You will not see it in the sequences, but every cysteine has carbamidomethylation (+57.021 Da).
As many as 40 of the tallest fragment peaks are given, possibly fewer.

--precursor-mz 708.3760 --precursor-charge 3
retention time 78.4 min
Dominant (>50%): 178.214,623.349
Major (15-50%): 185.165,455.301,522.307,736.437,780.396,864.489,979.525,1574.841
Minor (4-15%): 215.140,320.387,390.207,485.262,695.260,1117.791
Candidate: VIK(gg)FLGDEQDQITFVTR
Certainty: 0.90
Elemental formula: C95H151N25O30; Calculated monoisotopic mass: 2122.1059 Da; Mass error: +0.1 ppm; Explained intensity: 48%; Bonds covered: 6 of 16; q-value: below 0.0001; Protein match: E3 ubiquitin-protein ligase HUWE1 (HUWE1, Q7Z6Z7); Location: 415-431; Taxon: Homo sapiens; Precursor neutral mass: 2122.106 Da
Marked peaks: {"185.165": "a2", "215.140": "IT internal", "455.301": "b3", "522.307": "y4", "623.349": "y5", "736.437": "y6", "864.489": "y7", "979.525": "y8"}

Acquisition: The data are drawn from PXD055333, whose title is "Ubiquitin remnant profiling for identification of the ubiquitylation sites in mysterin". The sample derives from Homo sapiens. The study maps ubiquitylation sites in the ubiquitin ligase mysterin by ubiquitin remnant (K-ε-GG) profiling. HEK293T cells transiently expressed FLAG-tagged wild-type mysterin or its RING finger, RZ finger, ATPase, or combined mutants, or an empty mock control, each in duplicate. Conditions of this sample: strain: HEK293T; material: cells; genotype: mysterin wild type overexpression; extract: K-ε-GG ubiquitin remnant peptide enrichment. Proteolysis: trypsin. Acquisition details: instrument Orbitrap Fusion Lumos, fragmentation HCD.